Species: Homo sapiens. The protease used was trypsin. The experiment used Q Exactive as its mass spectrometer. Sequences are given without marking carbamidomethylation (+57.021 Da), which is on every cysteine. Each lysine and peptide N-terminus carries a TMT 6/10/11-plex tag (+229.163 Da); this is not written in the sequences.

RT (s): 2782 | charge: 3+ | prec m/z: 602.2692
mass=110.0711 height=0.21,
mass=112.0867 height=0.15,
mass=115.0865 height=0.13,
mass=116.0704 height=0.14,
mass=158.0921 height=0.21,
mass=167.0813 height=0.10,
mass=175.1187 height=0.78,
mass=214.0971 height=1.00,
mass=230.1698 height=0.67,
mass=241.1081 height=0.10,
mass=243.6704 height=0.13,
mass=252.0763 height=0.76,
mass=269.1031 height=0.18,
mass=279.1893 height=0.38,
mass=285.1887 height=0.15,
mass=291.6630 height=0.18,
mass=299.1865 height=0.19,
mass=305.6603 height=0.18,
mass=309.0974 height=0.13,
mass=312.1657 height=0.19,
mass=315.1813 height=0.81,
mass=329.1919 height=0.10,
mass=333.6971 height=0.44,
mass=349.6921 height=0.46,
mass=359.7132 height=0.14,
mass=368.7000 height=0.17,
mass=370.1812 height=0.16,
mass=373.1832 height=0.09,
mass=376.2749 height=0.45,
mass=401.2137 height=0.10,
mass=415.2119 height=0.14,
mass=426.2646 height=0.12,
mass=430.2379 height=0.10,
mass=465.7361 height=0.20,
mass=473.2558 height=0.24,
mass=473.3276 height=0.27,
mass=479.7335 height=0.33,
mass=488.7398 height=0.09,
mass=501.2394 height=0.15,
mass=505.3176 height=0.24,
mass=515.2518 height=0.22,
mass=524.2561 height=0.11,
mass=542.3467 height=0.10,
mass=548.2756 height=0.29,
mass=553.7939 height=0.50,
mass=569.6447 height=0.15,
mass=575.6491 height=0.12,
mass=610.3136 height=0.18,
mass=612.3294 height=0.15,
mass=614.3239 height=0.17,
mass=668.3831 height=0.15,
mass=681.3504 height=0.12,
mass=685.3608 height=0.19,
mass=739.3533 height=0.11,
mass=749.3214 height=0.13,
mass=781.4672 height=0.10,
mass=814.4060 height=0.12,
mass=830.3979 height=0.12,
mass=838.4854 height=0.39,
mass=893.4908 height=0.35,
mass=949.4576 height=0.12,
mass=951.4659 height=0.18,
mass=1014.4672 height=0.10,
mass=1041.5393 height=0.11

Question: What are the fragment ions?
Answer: 112.0867 is imm(R-NH3); 158.0921 is y1-NH3; 175.1187 is y1; 230.1698 is intact tag; 315.1813 is b3++; 349.6921 is b4-H3PO4++; 373.1832 is y3-CH4SO; 415.2119 is b5-H3PO4++; 479.7335 is b6-H3PO4++; 501.2394 is y4-CH4SO; 515.2518 is b7-H3PO4++; 612.3294 is b3-NH3; 614.3239 is y5-CH4SO; 685.3608 is y6-CH4SO; 749.3214 is b10-H2O++; 814.4060 is y7-CH4SO

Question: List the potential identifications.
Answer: RQDS[Phospho]MEALQM[Oxidation]DR - 99%

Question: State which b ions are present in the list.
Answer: b3.

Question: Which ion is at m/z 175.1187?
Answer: m/z 175.1187 is labelled y1, which refers to the last residue (R), charge 1+.

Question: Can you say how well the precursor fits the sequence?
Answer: Against the calculated m/z of 602.2689, the error is +0.6 ppm.

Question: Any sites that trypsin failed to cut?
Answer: 1: after R1.